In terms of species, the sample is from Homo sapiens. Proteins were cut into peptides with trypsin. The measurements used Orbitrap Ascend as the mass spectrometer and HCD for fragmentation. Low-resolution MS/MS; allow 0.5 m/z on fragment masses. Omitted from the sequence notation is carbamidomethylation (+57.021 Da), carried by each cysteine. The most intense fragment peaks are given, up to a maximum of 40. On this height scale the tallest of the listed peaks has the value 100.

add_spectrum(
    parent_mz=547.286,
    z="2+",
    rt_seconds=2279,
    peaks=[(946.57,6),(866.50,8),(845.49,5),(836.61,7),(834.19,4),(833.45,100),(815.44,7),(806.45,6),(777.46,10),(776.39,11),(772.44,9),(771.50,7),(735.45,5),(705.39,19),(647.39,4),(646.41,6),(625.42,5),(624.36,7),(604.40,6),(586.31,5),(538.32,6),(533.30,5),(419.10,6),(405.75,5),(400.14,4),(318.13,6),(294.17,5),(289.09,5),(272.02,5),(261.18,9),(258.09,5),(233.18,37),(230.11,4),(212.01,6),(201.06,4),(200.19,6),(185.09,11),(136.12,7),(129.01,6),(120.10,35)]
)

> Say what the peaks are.
185.09 [y1 +R[Label:13C(6)15N(4)]], 272.02 [y2 +S], 419.10 [y3 +F], 533.30 [y4 +N], 604.40 [y5 +A], 705.39 [y6 +T], 776.39 [y7 +A], 833.45 [y8 +G], 946.57 [y9 +I], 261.18 [b2 +FI], 318.13 [b3 +G], 586.31 [y5-18], 815.44 [y8-18], 233.18 [a2], 538.32 [precursor-18^2+]

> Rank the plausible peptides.
FIGATANFSR[Label:13C(6)15N(4)]
Estimated confidence: confident

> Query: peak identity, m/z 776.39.
m/z 776.39 is identified as y7, representing the last 7 residues (ATANFSR), charge 1+.

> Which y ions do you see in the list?
y1, y2, y3, y4, y5, y6, y7, y8 and y9.

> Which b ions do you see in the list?
b2 and b3.

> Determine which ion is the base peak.
You are looking at y8 at m/z 833.45, which corresponds to the last 8 residues (GATANFSR), charge 1+.